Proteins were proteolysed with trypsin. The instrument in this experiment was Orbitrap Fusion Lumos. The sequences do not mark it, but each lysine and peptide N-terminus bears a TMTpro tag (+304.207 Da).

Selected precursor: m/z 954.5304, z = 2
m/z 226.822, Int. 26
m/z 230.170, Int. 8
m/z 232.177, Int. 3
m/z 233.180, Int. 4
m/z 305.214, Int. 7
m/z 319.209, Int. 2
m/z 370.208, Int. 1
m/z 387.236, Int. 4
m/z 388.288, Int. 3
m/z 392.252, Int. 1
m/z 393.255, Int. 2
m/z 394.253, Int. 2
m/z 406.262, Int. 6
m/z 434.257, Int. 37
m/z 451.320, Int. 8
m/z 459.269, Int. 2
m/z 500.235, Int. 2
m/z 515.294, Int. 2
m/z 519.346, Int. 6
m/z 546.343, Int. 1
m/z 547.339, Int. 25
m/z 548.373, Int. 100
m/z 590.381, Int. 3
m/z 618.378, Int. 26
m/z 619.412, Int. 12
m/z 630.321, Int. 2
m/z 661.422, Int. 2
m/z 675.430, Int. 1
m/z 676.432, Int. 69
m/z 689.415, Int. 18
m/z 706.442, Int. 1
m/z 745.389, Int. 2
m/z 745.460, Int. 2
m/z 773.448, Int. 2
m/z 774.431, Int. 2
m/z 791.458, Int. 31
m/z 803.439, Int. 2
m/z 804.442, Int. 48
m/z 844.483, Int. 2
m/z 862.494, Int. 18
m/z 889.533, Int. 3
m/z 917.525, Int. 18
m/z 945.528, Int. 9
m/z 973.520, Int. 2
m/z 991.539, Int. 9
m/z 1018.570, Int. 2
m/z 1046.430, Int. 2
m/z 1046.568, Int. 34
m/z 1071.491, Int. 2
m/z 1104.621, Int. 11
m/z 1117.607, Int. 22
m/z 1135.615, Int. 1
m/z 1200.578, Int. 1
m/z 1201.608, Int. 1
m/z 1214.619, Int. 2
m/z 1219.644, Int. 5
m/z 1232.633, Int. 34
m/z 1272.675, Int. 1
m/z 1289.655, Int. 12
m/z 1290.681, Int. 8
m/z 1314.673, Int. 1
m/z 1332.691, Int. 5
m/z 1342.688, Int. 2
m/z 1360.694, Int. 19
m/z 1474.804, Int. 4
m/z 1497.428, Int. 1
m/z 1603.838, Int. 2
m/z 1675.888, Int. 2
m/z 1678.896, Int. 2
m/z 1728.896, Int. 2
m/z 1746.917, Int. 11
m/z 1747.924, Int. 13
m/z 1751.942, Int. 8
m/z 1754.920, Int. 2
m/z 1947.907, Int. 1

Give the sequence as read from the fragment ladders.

The precursor is at m/z 954.5304, its charge is 2+, and its neutral mass is 1907.046 Da.

y-ion ladder, read starting at the C-terminus, from H2O plus a proton (19.018):
y1 451.320: +432.302 = K(+304.21)
y2 548.373: +97.053 = P
y3 619.412: +71.039 = A
y4 676.432: +57.020 = G
y5 791.458: +115.026 = a mass that would fit D
y6 862.494: +71.036 = A
y7 991.539: +129.045 = E
y8 1104.621: +113.082 = L/I
y9 1219.644: +115.023 = D
y10 1290.681: +71.037 = A
y12 1474.804: +184.123 = a mass that would fit A + L/I
Last y ion to MH+: 433.25 = E with the terminal +304.21

b-ion series, N-terminus onward, starting at 1.007 (a proton):
b1 434.257: +433.250 = E with the terminal +304.21
b2 547.339: +113.082 = L/I
b3 618.378: +71.039 = A
b4 689.415: +71.037 = A
b5 804.442: +115.027 = D
b6 917.525: +113.083 = L/I
b7 1046.568: +129.043 = E
b8 1117.607: +71.039 = A
b9 1232.633: +115.026 = a mass that would fit D
b10 1289.655: +57.022 = G
b11 1360.694: +71.039 = A
Taking water and the last b ion from MH+ leaves 529.35 = a mass that would fit K(+304.21) + P

So far the sequence reads ELAADLEA{115.026}GAPK, with masses in place of the unread parts. Each L may be isoleucine.

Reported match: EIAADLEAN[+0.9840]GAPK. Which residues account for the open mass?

- N[+0.9840]: calculated 115.027, observed 115.026
The peptide's calculated mass is 1907.050 Da.

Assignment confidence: near certain
Labelled peaks:
y1	451.320
y2	548.373
y3	619.412
y4	676.432
y5	791.458
y6	862.494
y7	991.539
y8	1104.621
y9	1219.644
y10	1290.681
y12	1474.804
b1	434.257
b2	547.339
b3	618.378
b4	689.415
b5	804.442
b6	917.525
b7	1046.568
b8	1117.607
b9	1232.633
b10	1289.655
b11	1360.694
y5-NH3	774.431
y7-H2O	973.520
y10-H2O	1272.675
b9-H2O	1214.619
b11-H2O	1342.688
a1	406.262
a2	519.346
a3	590.381
a4	661.422
a6	889.533
a7	1018.570
a11	1332.691
precursor-H2O^2+	945.528
intact tag	305.214